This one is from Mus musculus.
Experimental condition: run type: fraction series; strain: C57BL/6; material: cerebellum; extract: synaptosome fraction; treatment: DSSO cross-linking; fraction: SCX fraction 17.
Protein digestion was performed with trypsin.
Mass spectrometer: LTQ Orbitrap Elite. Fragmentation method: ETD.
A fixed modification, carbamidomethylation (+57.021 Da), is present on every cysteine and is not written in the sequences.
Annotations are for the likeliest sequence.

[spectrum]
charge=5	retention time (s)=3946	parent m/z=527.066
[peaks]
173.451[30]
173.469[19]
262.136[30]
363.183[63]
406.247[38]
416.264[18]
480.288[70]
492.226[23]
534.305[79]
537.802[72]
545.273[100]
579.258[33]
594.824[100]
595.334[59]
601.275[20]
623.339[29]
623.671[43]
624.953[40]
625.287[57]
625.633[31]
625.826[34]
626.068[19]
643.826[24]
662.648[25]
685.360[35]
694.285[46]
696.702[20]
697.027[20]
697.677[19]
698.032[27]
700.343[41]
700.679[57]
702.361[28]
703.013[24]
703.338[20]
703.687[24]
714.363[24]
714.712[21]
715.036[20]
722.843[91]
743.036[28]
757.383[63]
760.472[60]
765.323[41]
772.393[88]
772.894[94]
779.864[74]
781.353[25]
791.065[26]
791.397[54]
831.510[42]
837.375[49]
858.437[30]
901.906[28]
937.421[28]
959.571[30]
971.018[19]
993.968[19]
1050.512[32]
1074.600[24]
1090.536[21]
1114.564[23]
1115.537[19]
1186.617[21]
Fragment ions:
z2+: 262.136
z3+: 363.183
c3+: 406.247
c8++: 480.288
z4+: 492.226
c4+: 534.305
c9++: 537.802
z10++: 545.273
z5+: 579.258
c10++: 594.824
z16+++: 601.275
c16+++: 623.339
c16+++ 13C: 623.671
z17+++: 624.953
z17+++ 13C: 625.287
z18+++: 662.648
c18+++: 685.360
z6+: 694.285
z19+++: 700.343
z19+++ 13C: 700.679
c19+++: 714.363
z13++: 722.843
z20+++: 743.036
c20+++: 757.383
c6+: 760.472
z7+: 765.323
c13++: 772.393
c13++ 13C: 772.894
z14++: 779.864
c21+++: 791.065
c21+++ 13C: 791.397
c7+: 831.510
z15++: 837.375
c8+: 959.571
c9+: 1074.600
Candidate peptides:
* KPYQLIAQDNEPEKPVADSETKM (prob. 0.99)
Modifications: none
Calculated monoisotopic mass: 2630.2898 Da
Bond coverage: 15 of 22
Protein: Excitatory amino acid transporter 1 (Slc1a3, P56564)
Species: Mus musculus
Observed mass: 2630.294 Da
Order not fixed by the main ion series: K1-Y3, E11-E13, K14-V16, K22-M23